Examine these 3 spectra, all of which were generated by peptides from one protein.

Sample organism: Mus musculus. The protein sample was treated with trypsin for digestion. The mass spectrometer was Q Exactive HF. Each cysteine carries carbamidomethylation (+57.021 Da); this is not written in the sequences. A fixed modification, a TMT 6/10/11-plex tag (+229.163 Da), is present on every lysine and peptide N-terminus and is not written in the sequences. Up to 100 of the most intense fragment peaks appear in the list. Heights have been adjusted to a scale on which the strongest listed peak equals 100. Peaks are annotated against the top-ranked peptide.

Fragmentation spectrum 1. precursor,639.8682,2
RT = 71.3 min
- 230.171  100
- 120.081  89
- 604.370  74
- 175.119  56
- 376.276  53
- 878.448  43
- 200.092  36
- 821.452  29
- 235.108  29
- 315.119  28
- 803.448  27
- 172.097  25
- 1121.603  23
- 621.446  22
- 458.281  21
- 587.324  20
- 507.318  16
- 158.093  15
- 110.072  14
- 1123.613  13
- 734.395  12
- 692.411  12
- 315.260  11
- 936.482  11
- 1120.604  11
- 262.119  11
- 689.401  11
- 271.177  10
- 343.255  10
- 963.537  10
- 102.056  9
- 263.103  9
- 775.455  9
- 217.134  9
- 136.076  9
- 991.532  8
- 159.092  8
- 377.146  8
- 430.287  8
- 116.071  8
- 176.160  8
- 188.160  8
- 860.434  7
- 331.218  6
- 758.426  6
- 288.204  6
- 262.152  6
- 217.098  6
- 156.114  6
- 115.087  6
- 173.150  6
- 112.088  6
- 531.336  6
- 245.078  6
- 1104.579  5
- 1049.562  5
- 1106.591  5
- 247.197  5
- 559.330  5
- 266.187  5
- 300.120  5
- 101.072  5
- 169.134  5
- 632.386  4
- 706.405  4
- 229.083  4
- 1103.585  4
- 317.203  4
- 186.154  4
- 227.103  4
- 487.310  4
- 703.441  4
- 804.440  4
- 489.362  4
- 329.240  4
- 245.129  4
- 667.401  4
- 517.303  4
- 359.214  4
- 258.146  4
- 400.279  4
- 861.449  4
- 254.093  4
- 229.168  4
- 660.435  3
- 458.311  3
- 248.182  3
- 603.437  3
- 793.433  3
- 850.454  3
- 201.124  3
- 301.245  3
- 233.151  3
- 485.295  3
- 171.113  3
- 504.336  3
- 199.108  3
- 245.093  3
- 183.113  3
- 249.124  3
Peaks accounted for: 102.056 -> imm(E), 112.088 -> imm(R-NH3), 120.081 -> imm(F), 158.093 -> y1-NH3, 175.119 -> y1, 230.171 -> cleaved tag, 258.146 -> SGI internal, 271.177 -> y2-NH3, 288.204 -> y2, 315.260 -> a1, 343.255 -> b1, 430.287 -> a2, 458.281 -> b2, 458.311 -> y4, 559.330 -> a3, 587.324 -> b3, 692.411 -> y6, 734.395 -> b4, 803.448 -> y7-H2O, 821.452 -> y7, 850.454 -> a6, 860.434 -> b6-H2O, 878.448 -> b6, 936.482 -> y8, 963.537 -> a7, 991.532 -> b7
Plausible peptides: {"LDEFSGILR": "99%"}

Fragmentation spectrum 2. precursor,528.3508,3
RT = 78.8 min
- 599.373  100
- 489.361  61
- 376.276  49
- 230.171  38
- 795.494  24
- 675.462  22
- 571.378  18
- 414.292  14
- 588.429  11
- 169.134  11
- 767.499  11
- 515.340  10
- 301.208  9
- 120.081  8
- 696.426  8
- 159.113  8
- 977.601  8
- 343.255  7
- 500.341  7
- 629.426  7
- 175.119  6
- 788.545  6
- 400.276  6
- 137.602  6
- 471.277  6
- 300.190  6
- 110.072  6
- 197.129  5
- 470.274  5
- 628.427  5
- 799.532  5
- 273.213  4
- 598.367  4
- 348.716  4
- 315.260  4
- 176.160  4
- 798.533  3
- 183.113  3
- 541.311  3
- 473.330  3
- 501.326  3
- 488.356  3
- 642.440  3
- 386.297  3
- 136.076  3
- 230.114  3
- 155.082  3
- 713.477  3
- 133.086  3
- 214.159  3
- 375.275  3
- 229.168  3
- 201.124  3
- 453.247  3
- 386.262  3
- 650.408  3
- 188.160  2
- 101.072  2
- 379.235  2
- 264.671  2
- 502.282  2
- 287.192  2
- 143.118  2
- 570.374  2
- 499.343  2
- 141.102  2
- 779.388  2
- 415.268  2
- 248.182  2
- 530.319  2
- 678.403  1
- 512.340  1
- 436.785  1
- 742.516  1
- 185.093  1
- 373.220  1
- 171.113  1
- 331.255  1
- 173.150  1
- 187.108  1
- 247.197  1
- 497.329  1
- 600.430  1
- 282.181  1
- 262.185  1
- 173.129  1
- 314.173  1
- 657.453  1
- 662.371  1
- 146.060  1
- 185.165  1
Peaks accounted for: 159.113 -> SV-CO internal, 169.134 -> PV-CO internal, 173.129 -> LS-CO internal, 183.113 -> LS-H2O internal, 187.108 -> SV internal, 197.129 -> PV internal, 201.124 -> LS internal, 230.171 -> cleaved tag, 273.213 -> a1, 282.181 -> VLS-H2O internal, 300.190 -> VLS internal, 301.208 -> b1, 376.276 -> y1, 386.262 -> y5-NH3++, 386.297 -> a2, 414.292 -> b2, 489.361 -> y2, 500.341 -> a3, 571.378 -> a4, 588.429 -> y3, 599.373 -> b4, 657.453 -> y4-H2O, 675.462 -> y4, 696.426 -> b5, 767.499 -> a6, 788.545 -> y5, 795.494 -> b6, 977.601 -> b8-H2O
Plausible peptides: {"ALNAPVLSVLK": "99%"}
Probable co-eluting peptide: LATLLGLQAPPTR/3 at m/z 527.33, with 175.119 -> y1, 373.220 -> y3, 470.274 -> y4, 515.340 -> b3, 541.311 -> y5, 628.427 -> b4, 798.533 -> b6

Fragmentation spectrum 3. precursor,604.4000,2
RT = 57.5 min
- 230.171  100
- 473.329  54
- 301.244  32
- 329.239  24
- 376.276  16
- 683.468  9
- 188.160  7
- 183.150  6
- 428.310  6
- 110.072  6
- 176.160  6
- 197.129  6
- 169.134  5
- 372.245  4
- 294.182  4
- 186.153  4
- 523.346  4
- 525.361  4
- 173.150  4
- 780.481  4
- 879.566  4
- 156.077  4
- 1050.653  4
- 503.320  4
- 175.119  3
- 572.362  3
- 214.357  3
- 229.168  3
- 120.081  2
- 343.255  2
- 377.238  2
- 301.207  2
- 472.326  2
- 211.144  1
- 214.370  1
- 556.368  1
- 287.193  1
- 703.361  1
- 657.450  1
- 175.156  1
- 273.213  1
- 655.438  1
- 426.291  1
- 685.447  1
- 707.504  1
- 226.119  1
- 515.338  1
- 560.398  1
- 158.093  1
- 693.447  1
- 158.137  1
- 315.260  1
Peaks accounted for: 120.081 -> imm(F), 230.171 -> cleaved tag, 301.244 -> a1, 329.239 -> b1, 376.276 -> y1, 428.310 -> b2, 515.338 -> b3, 523.346 -> y2, 572.362 -> b4, 657.450 -> a5, 685.447 -> b5, 693.447 -> y4, 780.481 -> y5
Plausible peptides: {"VVSGLFK": "99%"}

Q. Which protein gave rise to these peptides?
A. Sacsin (Sacs, Q9JLC8).